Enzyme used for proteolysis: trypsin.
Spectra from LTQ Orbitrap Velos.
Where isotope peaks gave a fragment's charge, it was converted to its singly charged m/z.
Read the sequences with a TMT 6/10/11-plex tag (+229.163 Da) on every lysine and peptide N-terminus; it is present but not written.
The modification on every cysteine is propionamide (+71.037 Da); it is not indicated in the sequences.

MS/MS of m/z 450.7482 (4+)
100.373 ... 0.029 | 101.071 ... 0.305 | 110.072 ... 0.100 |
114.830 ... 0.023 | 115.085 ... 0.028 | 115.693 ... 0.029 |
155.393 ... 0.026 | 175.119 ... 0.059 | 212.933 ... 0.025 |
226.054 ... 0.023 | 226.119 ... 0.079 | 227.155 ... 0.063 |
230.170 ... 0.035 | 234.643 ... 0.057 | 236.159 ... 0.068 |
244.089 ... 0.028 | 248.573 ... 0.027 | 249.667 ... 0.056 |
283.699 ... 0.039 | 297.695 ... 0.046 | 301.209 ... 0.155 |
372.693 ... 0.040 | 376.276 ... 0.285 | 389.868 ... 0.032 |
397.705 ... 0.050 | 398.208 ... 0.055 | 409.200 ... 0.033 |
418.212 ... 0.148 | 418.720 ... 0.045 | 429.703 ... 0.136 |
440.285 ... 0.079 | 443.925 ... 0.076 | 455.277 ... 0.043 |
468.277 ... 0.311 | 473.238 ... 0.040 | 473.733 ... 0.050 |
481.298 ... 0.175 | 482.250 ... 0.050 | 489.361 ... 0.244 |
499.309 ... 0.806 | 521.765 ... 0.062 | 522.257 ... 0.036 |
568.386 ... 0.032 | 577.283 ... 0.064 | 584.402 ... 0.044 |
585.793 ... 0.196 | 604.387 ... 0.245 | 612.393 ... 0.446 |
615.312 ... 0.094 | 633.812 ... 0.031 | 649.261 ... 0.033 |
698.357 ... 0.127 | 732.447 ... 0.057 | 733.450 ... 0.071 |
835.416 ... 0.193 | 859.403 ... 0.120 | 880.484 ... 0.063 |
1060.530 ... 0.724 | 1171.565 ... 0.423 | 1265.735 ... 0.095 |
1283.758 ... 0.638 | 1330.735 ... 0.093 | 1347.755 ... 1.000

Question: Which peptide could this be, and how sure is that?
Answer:
#1 APTIQPQHSHEAVR - 0.99

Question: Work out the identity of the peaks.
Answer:
* 101.07 = immonium Q
* 110.07 = immonium H
* 175.12 = y1
* 226.12 = QP internal
* 230.17 = tag ion
* 301.21 = b1
* 418.21 = y7(2+)
* 473.24 = y8-H2O(2+)
* 473.73 = y8-NH3(2+)
* 481.30 = b3-H2O
* 499.31 = b3
* 521.77 = y9-H2O(2+)
* 522.26 = y9-NH3(2+)
* 584.40 = a4
* 585.79 = y10-H2O(2+)
* 612.39 = b4
* 698.36 = y6
* 835.42 = y7
* 1060.53 = y9
* 1171.57 = y10-NH3

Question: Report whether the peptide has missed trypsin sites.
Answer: None.

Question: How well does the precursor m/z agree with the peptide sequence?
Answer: Calculation gives m/z 450.7483, hence an error of -0.2 ppm.